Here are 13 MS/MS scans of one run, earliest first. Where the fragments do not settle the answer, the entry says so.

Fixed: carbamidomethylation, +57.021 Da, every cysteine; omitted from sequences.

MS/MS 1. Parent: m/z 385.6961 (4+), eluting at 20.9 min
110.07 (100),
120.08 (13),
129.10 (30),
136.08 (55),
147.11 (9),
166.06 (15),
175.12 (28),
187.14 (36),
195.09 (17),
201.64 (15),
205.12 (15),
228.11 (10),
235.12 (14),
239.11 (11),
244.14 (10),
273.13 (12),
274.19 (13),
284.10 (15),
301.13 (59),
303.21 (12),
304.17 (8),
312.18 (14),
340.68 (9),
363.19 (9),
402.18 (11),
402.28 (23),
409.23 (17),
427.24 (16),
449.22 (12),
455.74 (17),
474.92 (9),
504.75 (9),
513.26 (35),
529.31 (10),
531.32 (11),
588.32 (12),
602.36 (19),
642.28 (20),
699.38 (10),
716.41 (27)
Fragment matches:
y1: 175.12
y2: 312.18
y3: 409.23
y3^2: 205.12
y5^2: 340.68
internal-PGTDRD: 642.28
imm(H): 110.07
imm(F): 120.08
Putative IDs:
  KFVDPGTDRDPHR (confidence 0.90)
Backbone bonds with an ion: 4 of 12 | Organism: Sus scrofa | Order not shown by the fragments: K1-D8, R9-D10

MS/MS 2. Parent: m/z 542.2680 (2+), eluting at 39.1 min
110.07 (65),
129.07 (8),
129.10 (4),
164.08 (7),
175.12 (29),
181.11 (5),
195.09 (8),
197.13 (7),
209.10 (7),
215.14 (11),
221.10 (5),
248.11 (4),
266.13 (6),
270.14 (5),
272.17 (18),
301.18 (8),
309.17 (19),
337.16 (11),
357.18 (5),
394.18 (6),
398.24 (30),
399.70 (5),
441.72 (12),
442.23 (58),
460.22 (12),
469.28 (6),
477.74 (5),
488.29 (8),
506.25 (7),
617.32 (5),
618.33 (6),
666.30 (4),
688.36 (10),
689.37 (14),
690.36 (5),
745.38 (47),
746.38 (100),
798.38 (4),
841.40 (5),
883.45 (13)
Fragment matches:
y3: 301.18
y4: 398.24
y5: 469.28
y8: 841.40
y9^2: 477.74
y1-18: 129.10
a2: 215.14
Putative IDs:
  ELDQEAPPGK (confidence 0.90)
Backbone bonds with an ion: 5 of 9 | Order not shown by the fragments: D3-E5, P8-K10

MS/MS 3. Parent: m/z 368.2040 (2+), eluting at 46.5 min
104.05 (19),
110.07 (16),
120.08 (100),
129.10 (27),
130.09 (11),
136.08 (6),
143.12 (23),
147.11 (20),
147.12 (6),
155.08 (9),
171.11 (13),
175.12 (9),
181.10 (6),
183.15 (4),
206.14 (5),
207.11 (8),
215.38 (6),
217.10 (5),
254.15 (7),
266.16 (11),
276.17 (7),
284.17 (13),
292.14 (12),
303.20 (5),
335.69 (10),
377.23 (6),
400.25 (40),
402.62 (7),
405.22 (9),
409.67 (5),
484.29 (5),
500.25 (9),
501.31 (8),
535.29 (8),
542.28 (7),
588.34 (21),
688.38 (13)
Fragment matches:
y1: 147.11
y3: 303.20
y4: 400.25
y5: 501.31
y6: 588.34
y1-18: 129.10
y1-17: 130.09
b2-18: 217.10
a2: 207.11
internal-PG: 155.08
internal-PGV: 254.15
imm(F): 120.08
Putative IDs:
  FSTPGVK (confidence 0.99)
Backbone bonds with an ion: 5 of 6 | Order not shown by the fragments: G5-V6

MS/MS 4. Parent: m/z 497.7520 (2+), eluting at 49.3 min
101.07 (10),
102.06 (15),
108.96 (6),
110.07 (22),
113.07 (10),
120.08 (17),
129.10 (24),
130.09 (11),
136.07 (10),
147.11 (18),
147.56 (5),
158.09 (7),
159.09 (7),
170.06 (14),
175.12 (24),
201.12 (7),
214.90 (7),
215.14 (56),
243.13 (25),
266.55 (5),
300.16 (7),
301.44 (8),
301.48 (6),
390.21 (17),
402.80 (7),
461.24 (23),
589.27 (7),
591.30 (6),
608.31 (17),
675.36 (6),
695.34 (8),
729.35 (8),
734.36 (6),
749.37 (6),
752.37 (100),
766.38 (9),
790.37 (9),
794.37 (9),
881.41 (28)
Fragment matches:
y1: 175.12
y4: 390.21
y5: 461.24
y6: 608.31
y7: 695.34
y8: 752.37
y9: 881.41
b2: 243.13
b3: 300.16
y1-17: 158.09
y8-18: 734.36
a2: 215.14
imm(E): 102.06
imm(F): 120.08
Putative IDs:
  LEGSFAGTGR (confidence 0.99)
Backbone bonds with an ion: 7 of 9 | Order not shown by the fragments: G7-G9

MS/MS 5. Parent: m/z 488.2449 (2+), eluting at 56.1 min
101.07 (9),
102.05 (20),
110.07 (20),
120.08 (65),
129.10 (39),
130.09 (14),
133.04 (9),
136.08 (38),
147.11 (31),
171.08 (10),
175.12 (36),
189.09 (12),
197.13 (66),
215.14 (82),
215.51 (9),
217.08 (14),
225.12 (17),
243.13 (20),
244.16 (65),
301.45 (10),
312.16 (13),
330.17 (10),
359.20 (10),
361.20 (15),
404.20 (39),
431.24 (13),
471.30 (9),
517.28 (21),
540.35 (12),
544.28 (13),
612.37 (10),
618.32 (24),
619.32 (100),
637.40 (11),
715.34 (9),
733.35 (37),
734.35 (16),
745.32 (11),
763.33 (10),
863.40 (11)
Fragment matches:
y1: 147.11
y2: 244.16
y3: 404.20
y4: 517.28
y5: 618.32
y6: 733.35
b2: 243.13
y1-18: 129.10
y1-17: 130.09
y6-18: 715.34
b2-18: 225.12
a1: 102.05
a2: 215.14
imm(C(cam)): 133.04
Putative IDs:
  ELDTICPK (confidence 0.99)
Backbone bonds with an ion: 6 of 7 | Order not shown by the fragments: E1-L2

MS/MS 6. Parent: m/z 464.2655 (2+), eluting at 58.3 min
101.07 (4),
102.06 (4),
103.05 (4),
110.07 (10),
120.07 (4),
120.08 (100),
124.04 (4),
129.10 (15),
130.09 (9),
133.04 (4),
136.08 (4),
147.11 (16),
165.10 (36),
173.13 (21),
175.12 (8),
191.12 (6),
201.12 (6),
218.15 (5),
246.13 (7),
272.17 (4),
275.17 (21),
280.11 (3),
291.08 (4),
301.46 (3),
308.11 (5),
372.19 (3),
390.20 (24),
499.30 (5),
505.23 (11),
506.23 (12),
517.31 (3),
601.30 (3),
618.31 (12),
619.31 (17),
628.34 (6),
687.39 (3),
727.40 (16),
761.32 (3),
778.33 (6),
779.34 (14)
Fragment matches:
y1: 175.12
y2: 272.17
y4: 499.30
y5: 628.34
y6: 727.40
b2: 201.12
a2: 173.13
imm(E): 102.06
Putative IDs:
  TVVENLPR (confidence 0.90)
Backbone bonds with an ion: 5 of 7 | Order not shown by the fragments: T1-V2, N5-L6

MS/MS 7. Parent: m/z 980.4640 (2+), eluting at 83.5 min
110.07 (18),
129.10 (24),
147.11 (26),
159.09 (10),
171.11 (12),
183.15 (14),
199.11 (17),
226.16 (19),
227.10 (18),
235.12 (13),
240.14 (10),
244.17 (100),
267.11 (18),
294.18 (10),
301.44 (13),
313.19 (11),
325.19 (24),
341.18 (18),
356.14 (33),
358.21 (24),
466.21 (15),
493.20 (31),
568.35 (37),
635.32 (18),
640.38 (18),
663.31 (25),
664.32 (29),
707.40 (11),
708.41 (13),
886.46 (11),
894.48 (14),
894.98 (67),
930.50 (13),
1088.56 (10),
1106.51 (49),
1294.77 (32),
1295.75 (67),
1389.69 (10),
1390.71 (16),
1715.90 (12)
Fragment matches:
y1: 147.11
y2: 294.18
y10: 1106.51
b3: 325.19
y1-18: 129.10
y6-17: 635.32
imm(W): 159.09
Putative IDs:
  LNPTWNQPNQDTEAGFK (confidence 0.90)
Backbone bonds with an ion: 4 of 16 | Order not shown by the fragments: L1-P3, T4-Q7, P8-G15

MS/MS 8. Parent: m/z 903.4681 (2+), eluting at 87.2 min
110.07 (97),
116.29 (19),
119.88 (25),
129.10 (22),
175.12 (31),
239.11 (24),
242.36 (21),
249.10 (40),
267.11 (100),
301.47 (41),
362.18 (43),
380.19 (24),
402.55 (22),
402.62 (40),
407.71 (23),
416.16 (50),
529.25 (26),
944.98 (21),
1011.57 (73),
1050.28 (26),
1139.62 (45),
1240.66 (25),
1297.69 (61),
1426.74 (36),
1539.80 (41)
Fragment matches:
y1: 175.12
y8: 1011.57
y10: 1139.62
y11: 1240.66
y12: 1297.69
y13: 1426.74
y14: 1539.80
b2: 267.11
b3: 380.19
b2-18: 249.10
b3-18: 362.18
a2: 239.11
imm(H): 110.07
Putative IDs:
  HEIEGTGAPQAQLLWR (confidence 0.90)
Backbone bonds with an ion: 7 of 15 | Organism: Sus scrofa | Order not shown by the fragments: H1-E2, G7-A8, P9-W15

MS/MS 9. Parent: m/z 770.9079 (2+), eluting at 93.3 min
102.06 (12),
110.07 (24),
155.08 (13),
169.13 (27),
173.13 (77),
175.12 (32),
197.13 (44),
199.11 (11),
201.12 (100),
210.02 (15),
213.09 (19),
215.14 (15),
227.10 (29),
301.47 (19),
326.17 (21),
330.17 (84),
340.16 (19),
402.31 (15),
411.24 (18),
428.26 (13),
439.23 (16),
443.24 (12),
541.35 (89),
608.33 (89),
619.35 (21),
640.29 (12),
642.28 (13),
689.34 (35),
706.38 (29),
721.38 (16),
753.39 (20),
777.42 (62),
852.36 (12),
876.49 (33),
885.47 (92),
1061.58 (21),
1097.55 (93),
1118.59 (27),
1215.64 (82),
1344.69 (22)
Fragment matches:
y1: 175.12
y5: 619.35
y6: 706.38
y7: 777.42
y8: 876.49
y10: 1061.58
y11: 1118.59
y12: 1215.64
y12^2: 608.33
y13: 1344.69
y14^2: 721.38
b2: 197.13
b3: 326.17
a2: 169.13
internal-PGGQ: 340.16
internal-PGGQV: 439.23
imm(E): 102.06
Putative IDs:
  VPEPGGQVASPLFSR (confidence 0.99)
Backbone bonds with an ion: 10 of 14 | Order not shown by the fragments: G6-Q7, P11-S14

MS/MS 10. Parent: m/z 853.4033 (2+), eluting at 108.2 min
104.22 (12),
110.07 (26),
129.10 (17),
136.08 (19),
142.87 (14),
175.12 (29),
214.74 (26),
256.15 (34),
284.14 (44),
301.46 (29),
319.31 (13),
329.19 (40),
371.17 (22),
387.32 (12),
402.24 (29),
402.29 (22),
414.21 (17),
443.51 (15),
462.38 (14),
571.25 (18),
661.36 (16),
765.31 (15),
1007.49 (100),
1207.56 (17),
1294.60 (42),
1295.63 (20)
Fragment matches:
y1: 175.12
y3: 329.19
y9: 1007.49
y11: 1207.56
y12: 1294.60
internal-PWS: 371.17
internal-PWSAE: 571.25
imm(Y): 136.08
Putative IDs:
  GAPWSAEPAAFYEPGR (confidence 0.90)
Backbone bonds with an ion: 5 of 15 | Order not shown by the fragments: G1-W4, A6-E7, P8-E13, P14-G15

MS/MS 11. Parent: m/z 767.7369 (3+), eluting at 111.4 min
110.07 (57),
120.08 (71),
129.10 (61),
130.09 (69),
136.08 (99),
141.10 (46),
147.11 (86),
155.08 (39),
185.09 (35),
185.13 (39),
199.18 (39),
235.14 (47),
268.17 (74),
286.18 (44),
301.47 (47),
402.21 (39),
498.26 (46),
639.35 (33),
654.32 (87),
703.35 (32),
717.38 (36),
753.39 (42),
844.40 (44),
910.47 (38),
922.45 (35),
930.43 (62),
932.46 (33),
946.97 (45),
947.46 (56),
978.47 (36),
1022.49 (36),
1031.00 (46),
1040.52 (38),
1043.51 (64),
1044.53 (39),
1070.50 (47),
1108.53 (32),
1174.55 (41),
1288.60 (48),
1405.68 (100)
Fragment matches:
y1: 147.11
y6: 717.38
y12^2: 703.35
b2: 185.13
b3: 286.18
y1-18: 129.10
y1-17: 130.09
b3-18: 268.17
internal-PATLD: 498.26
imm(Y): 136.08
Putative IDs:
  LATLPATLDPAEYDISPETRK (confidence 0.90)
Backbone bonds with an ion: 5 of 20 | Organism: Sus scrofa | Order not shown by the fragments: L1-A2, L4-D9, P10-I15, S16-R20

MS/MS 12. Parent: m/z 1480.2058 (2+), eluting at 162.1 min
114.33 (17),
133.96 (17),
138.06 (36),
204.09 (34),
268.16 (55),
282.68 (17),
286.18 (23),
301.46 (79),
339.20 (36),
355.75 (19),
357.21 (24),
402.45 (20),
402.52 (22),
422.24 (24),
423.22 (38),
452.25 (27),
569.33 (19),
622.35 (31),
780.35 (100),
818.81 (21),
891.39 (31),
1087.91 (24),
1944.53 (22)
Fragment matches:
y3: 423.22
y6: 780.35
b3: 286.18
y7-17: 891.39
b3-18: 268.16
internal-SVVA: 357.21
internal-PAGPV: 422.24
Putative IDs:
  VSVVATTPAGPVEAFDFAEYQPEMFEK (confidence 0.60)
  other (confidence 0.40)

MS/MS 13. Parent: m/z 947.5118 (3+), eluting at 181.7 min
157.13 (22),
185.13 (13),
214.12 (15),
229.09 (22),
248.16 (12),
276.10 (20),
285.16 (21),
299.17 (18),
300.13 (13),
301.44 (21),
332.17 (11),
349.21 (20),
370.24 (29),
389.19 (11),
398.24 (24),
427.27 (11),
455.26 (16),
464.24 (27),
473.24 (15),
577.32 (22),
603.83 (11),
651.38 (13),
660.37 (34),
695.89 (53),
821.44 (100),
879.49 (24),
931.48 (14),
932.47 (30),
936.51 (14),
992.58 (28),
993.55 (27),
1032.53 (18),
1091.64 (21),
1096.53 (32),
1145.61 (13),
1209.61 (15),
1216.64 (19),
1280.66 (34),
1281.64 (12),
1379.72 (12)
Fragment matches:
y2: 248.16
y3: 349.21
y4: 464.24
y5: 577.32
y7: 821.44
y9: 1096.53
y10: 1209.61
y11: 1280.66
y12: 1379.72
b2: 185.13
b4: 299.17
b5: 398.24
b6: 455.26
b8: 651.38
b10: 879.49
b11: 992.58
b12: 1091.64
y8-18: 931.48
y8-17: 932.47
y9-64: 1032.53
y10-64: 1145.61
a2: 157.13
a5: 370.24
a6: 427.27
internal-VN: 214.12
internal-NN: 229.09
internal-M(+15.99)Q: 276.10
internal-NNA: 300.13
internal-ALM(+15.99): 332.17
internal-LM(+15.99)Q: 389.19
internal-PFLD: 473.24
Putative IDs:
  ALGGVGPVDLLVNNAAVALM(+15.99)QPFLDTTK (confidence 0.99)
Backbone bonds with an ion: 17 of 27 | Order not shown by the fragments: A1-L2, P7-V8, D9-L10, N13-A16, M20-Q21, P22-F23, T27-K28

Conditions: Source species: Sus scrofa domesticus. The protease here was trypsin. Precursors were fragmented using HCD; instrument: Q Exactive HF.